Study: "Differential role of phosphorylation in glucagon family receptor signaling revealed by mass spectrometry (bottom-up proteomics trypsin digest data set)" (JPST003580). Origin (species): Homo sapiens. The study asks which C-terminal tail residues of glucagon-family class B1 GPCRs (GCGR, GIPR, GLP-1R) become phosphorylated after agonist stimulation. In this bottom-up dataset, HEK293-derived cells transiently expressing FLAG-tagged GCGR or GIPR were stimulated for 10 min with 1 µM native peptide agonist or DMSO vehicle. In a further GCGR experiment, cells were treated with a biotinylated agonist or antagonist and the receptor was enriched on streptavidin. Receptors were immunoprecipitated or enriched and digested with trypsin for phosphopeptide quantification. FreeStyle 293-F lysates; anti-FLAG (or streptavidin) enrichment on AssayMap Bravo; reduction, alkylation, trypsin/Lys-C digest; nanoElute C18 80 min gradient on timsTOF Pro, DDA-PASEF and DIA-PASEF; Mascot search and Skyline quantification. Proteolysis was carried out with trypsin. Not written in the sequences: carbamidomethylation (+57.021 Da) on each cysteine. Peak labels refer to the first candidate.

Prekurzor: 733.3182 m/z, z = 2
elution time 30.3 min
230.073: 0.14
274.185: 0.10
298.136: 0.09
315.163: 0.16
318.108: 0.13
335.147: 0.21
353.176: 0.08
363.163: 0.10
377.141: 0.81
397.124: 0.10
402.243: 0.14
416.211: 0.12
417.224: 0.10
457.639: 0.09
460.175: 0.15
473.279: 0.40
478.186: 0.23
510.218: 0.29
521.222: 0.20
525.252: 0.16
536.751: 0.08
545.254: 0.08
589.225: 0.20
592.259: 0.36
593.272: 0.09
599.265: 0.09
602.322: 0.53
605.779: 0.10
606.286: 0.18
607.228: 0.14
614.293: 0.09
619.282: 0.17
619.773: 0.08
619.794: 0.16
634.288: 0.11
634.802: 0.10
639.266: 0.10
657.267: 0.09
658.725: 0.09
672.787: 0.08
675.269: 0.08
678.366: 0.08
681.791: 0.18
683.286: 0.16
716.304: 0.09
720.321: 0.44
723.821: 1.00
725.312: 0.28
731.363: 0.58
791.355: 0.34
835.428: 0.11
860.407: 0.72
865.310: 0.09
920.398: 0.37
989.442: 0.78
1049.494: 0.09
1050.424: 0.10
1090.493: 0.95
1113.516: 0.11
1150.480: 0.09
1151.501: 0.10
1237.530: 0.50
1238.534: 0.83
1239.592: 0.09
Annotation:
mz,ion
335.15,y2 +CR
521.22,y3 +W
592.26,y4 +A
720.32,y5 +Q
791.36,y6 +A
920.40,y7 +E
1150.48,y9 +TE
1237.53,y10 +S
315.16,b3 +QVS
416.21,b4 +T
545.25,b5 +E
298.14,b3-NH3
657.27,b6-NH3
723.82,precursor-H2O^2+
1238.53,y10 iso1
Candidate sequences:
- QVSTEEAQAWCR as its M+1 isotope	0.75
- Q[Deamidated]VSTEEAQAWCR	0.05
Observed mass: 1464.622 Da (M+1 peak)